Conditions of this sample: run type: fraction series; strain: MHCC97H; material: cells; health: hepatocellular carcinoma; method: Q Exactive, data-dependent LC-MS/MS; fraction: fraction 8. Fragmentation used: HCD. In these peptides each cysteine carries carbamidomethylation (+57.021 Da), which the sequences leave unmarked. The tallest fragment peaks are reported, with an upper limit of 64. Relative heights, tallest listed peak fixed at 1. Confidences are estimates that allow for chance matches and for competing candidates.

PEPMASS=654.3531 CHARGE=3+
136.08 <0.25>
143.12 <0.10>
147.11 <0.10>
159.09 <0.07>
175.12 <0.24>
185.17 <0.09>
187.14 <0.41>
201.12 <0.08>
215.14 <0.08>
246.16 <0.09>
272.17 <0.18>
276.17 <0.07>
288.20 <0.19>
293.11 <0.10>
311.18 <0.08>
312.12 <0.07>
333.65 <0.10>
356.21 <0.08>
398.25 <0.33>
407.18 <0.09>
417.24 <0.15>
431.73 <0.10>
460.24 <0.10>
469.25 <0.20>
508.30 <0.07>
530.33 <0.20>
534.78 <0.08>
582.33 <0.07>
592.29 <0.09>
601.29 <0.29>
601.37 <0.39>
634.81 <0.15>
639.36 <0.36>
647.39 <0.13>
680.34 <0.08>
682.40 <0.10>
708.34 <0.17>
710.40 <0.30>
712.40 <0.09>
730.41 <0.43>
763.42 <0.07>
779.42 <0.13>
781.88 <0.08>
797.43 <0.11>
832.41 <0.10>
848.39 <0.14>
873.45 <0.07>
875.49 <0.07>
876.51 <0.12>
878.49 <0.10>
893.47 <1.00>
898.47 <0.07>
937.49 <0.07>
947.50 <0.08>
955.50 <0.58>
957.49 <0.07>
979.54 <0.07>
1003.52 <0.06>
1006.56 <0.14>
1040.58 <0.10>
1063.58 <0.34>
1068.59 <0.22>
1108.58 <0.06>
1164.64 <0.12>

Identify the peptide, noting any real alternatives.
RAAVPSGASTGIYEALELR, probability 99%

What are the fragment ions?
imm Y at 136.08; y1 at 175.12; y2 at 288.20; internal YE at 293.11; b7-H2O 2+ at 311.18; b4 at 398.25; y3 at 417.24; b11-H2O 2+ at 469.25; y4 at 530.33; b6 at 582.33; y5 at 601.37; b7 at 639.36; a8 at 682.40; b8 at 710.40; y6-H2O at 712.40; y6 at 730.41; b9-H2O at 779.42; b9 at 797.43; y7 at 893.47; b10 at 898.47; b11-H2O at 937.49; b11 at 955.50; y8 at 1006.56; a12 at 1040.58; y9 at 1063.58; b12 at 1068.59; y10 at 1164.64

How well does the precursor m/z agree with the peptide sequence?
Since the calculated m/z is 654.3532, the error works out to -0.2 ppm.